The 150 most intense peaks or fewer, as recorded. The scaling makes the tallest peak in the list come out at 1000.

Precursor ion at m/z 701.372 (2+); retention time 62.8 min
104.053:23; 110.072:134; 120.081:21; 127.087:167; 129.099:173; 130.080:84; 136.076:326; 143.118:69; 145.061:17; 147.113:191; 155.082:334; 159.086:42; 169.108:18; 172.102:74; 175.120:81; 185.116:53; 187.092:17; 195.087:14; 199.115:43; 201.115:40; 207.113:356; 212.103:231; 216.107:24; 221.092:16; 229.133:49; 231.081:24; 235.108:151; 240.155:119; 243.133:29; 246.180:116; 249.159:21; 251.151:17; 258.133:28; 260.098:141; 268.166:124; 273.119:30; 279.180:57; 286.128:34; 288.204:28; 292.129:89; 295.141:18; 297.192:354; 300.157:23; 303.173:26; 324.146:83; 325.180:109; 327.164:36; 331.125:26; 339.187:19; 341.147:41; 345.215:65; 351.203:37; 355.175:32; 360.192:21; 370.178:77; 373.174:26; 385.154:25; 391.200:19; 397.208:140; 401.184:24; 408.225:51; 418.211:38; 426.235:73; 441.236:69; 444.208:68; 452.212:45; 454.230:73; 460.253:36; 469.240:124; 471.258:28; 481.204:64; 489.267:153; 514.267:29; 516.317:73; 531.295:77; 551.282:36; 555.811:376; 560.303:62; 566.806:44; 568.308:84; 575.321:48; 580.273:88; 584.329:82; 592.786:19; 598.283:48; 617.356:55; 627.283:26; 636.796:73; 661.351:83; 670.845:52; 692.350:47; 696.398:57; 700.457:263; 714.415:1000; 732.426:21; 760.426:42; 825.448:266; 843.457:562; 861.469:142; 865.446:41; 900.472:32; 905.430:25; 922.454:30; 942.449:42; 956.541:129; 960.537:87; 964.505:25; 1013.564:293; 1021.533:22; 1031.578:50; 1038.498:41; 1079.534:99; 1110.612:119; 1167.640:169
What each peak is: GP-28 internal at 127.087, immonium Y at 136.076, y1 at 147.113, GP internal at 155.082, a2 at 207.113, GPG internal at 212.103, YG internal at 221.092, b2 at 235.108, IE internal at 243.133, y2 at 246.180, PGI internal at 268.166, TGN internal at 273.119, b3 at 292.129, GIE internal at 300.157, PGIE internal at 397.208, IEPT internal at 441.236, PTGNV internal at 469.240, y5 at 516.317, y11(2+) at 555.811, PTGNVV internal at 568.308, y12-18(2+) at 575.321, y7-18 at 696.398, y7 at 714.415, y8-18 at 825.448, y8 at 843.457, y9 at 956.541, y10 at 1013.564, y11 at 1110.612, y12 at 1167.640
Proposed sequence: AYGPGIEPTGNVVK 0.99
Chemical formula: C63H100N16O20
Share of listed intensity explained: 54%
Bond coverage: 9 of 13
Order not fixed by the main ion series: A1-Y2, P8-T9, G10-V12

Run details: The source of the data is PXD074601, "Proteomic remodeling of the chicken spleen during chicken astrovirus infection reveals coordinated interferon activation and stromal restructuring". Organism of origin: Gallus gallus. Sample conditions: strain: specific-pathogen-free White Leghorn; material: spleen; time: 4 days post-infection. Proteins were proteolysed with trypsin. The mass spectrometer used for acquisition was Q Exactive.